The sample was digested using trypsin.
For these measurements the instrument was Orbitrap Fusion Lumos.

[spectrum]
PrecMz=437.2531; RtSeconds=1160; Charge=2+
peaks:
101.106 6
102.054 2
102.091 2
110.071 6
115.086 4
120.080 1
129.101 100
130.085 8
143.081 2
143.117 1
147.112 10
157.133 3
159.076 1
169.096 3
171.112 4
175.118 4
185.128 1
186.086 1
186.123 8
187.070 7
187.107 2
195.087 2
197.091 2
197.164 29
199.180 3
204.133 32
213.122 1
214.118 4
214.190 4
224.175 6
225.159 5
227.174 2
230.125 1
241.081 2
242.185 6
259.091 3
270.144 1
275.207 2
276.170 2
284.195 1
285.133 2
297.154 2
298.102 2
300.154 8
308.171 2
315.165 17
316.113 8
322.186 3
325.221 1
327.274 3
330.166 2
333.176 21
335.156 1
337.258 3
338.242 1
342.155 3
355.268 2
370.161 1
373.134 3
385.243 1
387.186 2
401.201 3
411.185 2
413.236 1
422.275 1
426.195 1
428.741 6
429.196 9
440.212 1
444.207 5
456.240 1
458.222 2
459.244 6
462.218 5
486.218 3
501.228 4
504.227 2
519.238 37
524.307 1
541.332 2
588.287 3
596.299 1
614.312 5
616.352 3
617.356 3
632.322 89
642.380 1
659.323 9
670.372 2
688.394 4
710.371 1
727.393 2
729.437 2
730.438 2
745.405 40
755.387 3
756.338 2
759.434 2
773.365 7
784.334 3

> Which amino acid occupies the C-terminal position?
Lysine [K].

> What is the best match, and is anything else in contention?
1. KILGEEGK - 0.99

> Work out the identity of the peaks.
101.106 is a1; 102.054 is Imm-E; 129.101 is y1-H2O; 130.085 is y1-NH3; 143.117 is LG-CO internal; 147.112 is y1; 159.076 is GE-CO internal; 171.112 is LG internal; 186.123 is y2-H2O; 187.070 is GE internal; 187.107 is y2-NH3; 199.180 is IL-CO internal; 204.133 is y2; 214.190 is a2; 224.175 is b2-H2O; 225.159 is b2-NH3; 227.174 is IL internal; 241.081 is EE-H2O internal; 242.185 is b2; 259.091 is EE internal; 284.195 is ILG internal; 298.102 is GEE-H2O internal; 300.154 is LGE internal; 315.165 is y3-H2O; 316.113 is GEE internal; 327.274 is a3; 333.176 is y3; 337.258 is b3-H2O; 338.242 is b3-NH3; 355.268 is b3; 373.134 is GEEG internal; 413.236 is ILGE internal; 428.741 is precursor-NH3²⁺; 429.196 is LGEE internal; 444.207 is y4-H2O; 462.218 is y4; 501.228 is y5-H2O; 519.238 is y5; 524.307 is b5-NH3; 541.332 is b5; 614.312 is y6-H2O; 632.322 is y6; 642.380 is a6; 670.372 is b6; 710.371 is b7-NH3; 727.393 is b7; 745.405 is y7
Likely co-fragmented peptide: VNAEHFR [z=2] - 175.118 is y1; 214.118 is b2; 322.186 is y2; 459.244 is y3; 588.287 is y4; 659.323 is y5; 773.365 is y6